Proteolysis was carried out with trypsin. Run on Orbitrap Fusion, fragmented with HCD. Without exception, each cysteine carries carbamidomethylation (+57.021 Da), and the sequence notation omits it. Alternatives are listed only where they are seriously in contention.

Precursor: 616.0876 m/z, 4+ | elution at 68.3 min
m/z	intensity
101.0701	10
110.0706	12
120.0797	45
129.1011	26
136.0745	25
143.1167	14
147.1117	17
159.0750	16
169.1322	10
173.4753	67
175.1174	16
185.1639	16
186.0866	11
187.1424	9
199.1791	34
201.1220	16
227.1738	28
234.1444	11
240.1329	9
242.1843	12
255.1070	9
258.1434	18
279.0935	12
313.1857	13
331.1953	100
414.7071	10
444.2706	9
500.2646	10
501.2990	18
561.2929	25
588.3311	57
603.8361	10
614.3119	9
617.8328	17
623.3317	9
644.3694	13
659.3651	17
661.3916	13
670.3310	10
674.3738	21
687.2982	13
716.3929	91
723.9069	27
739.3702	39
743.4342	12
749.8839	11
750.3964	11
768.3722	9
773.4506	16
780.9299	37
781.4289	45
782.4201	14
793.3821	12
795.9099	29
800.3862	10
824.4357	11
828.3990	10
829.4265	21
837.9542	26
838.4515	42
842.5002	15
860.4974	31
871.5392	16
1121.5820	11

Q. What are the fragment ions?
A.
147.1117	y1
234.1444	y2
331.1953	y3
501.2990	y5
588.3311	y6
659.3651	y7
716.3929	y8
227.1738	b2
1121.5820	b9
561.2929	b9++
617.8328	b10++
674.3738	b11++
723.9069	b12++
780.9299	b13++
837.9542	b14++
129.1011	y1-H2O
313.1857	y3-H2O
829.4265	b14-NH3++
199.1791	a2
159.0750	int. AS
186.0866	int. NA
240.1329	int. EK-H2O
258.1434	int. EK
500.2646	int. EKEL
110.0706	Imm-H
781.4289	b13++ M+1
838.4515	b14++ M+1

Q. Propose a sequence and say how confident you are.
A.
#1 ILEEEKELHILVNNAGASGLPSK [almost certain, 99%]

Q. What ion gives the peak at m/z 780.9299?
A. m/z: 780.9299 | Ion: b13++ | Description: the first 13 residues (ILEEEKELHILVN), charge 2+

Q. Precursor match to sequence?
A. Error in ppm: -0.5 (calculated m/z 616.0879).